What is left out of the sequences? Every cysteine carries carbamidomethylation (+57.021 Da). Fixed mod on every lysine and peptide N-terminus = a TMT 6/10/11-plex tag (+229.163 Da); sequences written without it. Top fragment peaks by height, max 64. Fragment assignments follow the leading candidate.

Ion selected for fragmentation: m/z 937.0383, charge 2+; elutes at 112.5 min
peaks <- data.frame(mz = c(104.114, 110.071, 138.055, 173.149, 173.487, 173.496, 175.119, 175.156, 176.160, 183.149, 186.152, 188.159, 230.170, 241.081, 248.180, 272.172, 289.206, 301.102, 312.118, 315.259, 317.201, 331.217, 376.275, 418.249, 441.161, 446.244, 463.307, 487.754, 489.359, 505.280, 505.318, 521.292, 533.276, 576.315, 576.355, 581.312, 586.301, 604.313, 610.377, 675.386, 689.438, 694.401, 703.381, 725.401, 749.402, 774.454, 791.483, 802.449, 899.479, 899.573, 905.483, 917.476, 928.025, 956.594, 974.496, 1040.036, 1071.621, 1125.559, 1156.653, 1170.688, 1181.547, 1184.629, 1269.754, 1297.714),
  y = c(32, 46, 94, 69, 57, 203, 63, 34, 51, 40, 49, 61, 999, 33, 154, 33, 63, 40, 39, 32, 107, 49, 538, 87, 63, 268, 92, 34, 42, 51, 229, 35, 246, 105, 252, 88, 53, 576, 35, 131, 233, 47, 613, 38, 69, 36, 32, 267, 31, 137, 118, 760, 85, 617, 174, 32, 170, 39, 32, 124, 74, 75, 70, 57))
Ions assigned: 376.28 = y1 +K | 505.32 = y2 +E | 576.36 = y3 +A | 689.44 = y4 +L | 899.57 = y6 +PI | 956.59 = y7 +G | 1071.62 = y8 +D | 1170.69 = y9 +V | 1269.75 = y10 +V | 317.20 = b1 +S | 446.24 = b2 +E | 533.28 = b3 +S | 604.31 = b4 +A | 703.38 = b5 +V | 802.45 = b6 +V | 917.48 = b7 +D | 974.50 = b8 +G | 1184.63 = b10 +PI | 1297.71 = b11 +L | 586.30 = b4-H2O | 289.21 = a1 | 418.25 = a2 | 505.28 = a3 | 576.32 = a4 | 675.39 = a5 | 774.45 = a6 | 928.03 = precursor-H2O^2+ | 230.17 = whole tag
Top hit: SESAVVDGPILAEK, probability 0.99
Molecular formula: C77[13C]8H143N17[15N]2O27
Monoisotopic mass: 1872.0610 Da
Error: +0.6 ppm
Intensity explained: 77%
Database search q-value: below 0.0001
Neutral mass: 1872.062 Da

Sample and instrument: Species sampled: Sus scrofa domesticus. Digestion of the proteins employed trypsin. Tandem mass spectra were obtained on Orbitrap Fusion by means of HCD fragmentation.